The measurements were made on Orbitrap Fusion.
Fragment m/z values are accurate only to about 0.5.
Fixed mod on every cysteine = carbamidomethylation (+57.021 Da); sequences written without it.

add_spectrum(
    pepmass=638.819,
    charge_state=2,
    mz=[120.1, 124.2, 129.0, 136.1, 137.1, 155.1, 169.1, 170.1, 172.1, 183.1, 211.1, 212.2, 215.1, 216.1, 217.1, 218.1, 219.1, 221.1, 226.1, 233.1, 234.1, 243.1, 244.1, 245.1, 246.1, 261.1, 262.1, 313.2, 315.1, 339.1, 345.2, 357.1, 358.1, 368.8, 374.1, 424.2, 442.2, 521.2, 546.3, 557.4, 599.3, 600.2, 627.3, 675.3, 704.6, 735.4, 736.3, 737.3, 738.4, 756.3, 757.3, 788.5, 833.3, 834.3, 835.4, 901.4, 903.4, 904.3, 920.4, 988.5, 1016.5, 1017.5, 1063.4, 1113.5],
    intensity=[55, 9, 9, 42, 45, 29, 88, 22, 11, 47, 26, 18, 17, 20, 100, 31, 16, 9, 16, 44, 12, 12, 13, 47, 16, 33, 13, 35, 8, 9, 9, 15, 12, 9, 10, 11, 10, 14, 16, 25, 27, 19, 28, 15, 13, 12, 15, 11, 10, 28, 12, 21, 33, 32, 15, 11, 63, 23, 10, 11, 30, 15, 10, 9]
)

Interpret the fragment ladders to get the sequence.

The 2+ precursor ion, m/z 638.819, has neutral mass 1275.623 Da.

Take water plus a proton (19.018) as the start and read the y series from the C-terminus:
y 155.1: +136.1 = a gap, not read here
y 212.2: +57.1 = G
y 313.2: +101.0 = T
y 442.2: +129.0 = E
y 627.3: +185.1 = perhaps A + N, or G + K/Q (order unknown)
y 756.3: +129.0 = E
y 903.4: +147.1 = F
y 1016.5: +113.1 = L/I
y 1113.5: +97.0 = P
Subtract the last y ion from the whole peptide (MH+): 163.1 = Y

The b series goes from the N-terminus, and its starting value is a proton (1.007):
b2 261.1: +260.1 = perhaps E + M, or F + L/I, or L/I + M(+15.99), or P + Y (order unknown)
b3 374.1: +113.0 = L/I
b4 521.2: +147.1 = F

Together the steps give YPLFE(185.1 Da)ETG(136.1 Da), with each open stretch written as its mass. Read L as L or I.

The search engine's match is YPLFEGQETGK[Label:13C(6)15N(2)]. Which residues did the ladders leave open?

185.1: GQ, 185.080 by calculation
136.1: K[Label:13C(6)15N(2)], 136.109 by calculation
Its calculated mass is 1275.623 Da, and the precursor gives 1275.623.

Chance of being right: 0.99
Ion assignments: 155.1 y1; 212.2 y2; 313.2 y3; 442.2 y4; 627.3 y6; 756.3 y7; 903.4 y8; 1016.5 y9; 1113.5 y10; 557.4 y10 2+; 261.1 b2; 374.1 b3; 521.2 b4; 137.1 y1-H2O; 424.2 y4-H2O; 243.1 b2-H2O; 233.1 a2; 120.1 imm. F; 757.3 y7 13C; 904.3 y8 13C; 1017.5 y9 13C